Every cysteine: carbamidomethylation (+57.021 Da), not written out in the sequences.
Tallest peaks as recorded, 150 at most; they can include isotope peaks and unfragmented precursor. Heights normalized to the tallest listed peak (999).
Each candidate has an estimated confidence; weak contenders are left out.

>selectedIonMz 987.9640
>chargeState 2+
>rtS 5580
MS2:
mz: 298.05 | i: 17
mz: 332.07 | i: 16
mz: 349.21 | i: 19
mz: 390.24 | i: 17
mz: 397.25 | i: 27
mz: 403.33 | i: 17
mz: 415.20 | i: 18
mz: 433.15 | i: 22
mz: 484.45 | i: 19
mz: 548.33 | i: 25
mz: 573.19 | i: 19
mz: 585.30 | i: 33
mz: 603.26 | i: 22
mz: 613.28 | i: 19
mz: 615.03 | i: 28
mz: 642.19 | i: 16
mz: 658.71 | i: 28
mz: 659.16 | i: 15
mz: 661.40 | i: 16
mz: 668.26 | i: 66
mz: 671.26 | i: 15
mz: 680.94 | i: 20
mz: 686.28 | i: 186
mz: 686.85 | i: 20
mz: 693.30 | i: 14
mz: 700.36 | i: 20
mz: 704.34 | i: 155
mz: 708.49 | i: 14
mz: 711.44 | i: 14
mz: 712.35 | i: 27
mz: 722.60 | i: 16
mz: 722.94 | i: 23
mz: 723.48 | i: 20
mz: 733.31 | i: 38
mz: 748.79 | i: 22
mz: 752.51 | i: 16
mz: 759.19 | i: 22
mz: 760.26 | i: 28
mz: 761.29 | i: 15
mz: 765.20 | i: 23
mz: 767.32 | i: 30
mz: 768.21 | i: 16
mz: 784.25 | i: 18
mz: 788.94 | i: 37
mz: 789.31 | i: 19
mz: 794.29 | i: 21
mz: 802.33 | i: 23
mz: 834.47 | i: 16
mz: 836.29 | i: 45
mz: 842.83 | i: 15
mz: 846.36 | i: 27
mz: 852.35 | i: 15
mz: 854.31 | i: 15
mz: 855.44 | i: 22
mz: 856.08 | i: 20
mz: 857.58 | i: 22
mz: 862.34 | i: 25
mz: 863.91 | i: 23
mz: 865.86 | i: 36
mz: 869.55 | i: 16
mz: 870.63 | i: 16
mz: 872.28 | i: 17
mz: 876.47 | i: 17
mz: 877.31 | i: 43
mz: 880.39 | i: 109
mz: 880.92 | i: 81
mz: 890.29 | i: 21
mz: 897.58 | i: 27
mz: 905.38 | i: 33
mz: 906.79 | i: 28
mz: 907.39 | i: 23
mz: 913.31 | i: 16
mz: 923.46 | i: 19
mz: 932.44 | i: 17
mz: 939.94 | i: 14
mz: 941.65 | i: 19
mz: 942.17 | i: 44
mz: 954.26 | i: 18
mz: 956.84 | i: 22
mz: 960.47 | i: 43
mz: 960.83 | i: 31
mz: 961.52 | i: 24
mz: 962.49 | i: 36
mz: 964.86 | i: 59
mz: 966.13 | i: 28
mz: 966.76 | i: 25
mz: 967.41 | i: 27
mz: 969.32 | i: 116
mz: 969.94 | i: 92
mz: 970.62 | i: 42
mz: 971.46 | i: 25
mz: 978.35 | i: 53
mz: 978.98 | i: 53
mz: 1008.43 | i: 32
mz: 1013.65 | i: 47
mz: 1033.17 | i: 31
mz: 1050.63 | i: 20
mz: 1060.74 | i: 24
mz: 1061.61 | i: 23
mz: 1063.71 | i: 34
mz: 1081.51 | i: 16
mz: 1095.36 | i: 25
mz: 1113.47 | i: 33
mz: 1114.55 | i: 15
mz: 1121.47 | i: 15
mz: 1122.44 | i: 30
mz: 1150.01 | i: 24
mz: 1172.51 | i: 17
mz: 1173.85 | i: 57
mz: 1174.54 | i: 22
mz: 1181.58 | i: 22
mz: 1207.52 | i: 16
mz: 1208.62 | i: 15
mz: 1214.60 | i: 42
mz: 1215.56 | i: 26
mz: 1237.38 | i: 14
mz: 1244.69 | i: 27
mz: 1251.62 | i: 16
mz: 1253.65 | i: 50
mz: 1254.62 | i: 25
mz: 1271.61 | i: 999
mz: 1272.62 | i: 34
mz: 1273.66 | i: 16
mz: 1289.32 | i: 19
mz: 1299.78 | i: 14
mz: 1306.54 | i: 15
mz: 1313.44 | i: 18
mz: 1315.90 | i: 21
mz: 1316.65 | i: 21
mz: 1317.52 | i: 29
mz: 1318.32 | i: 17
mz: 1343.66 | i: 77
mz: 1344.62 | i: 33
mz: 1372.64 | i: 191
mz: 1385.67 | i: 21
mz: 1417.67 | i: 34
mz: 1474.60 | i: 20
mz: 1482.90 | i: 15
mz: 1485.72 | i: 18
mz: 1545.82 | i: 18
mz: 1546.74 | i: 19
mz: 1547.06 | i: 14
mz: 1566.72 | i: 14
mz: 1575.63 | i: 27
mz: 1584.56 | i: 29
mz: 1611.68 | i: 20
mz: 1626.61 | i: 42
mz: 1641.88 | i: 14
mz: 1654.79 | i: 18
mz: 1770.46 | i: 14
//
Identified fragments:
b4 433.15
b6-H2O 585.30
b6 603.26
b7-H2O 686.28
b7 704.34
y7 862.34
b9-H2O 880.39
b10-H2O 967.41
b11 1113.47
b11 isotope 1114.55
y10 1174.54
y11-H2O 1253.65
y11 1271.61
y11 isotope 1272.62
y12 1372.64
Peptide candidates:
1. ESDTGLTPPSQWDLVSDK, probability 0.90
Calculated mass: 1973.9218 Da
Error: -4.2 ppm
Explained intensity: 35%
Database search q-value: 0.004
Taxon: Prymnesium parvum
Neutral mass: 1973.913 Da
Residues the ladder does not order: E1-T4, G5-L6, P9-Q11, W12-K18

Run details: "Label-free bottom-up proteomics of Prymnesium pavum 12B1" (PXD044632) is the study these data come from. Organism of origin: Prymnesium parvum. Recorded for this sample: strain: 12B1; material: lyophilized cell pellet; extract: tryptic peptides (urea/SDS lysate). Peptides were generated by digestion with trypsin. The peptide ions were fragmented by CID; the mass spectrometer was Orbitrap Fusion. The fragment scans are low resolution (about ±0.5 m/z).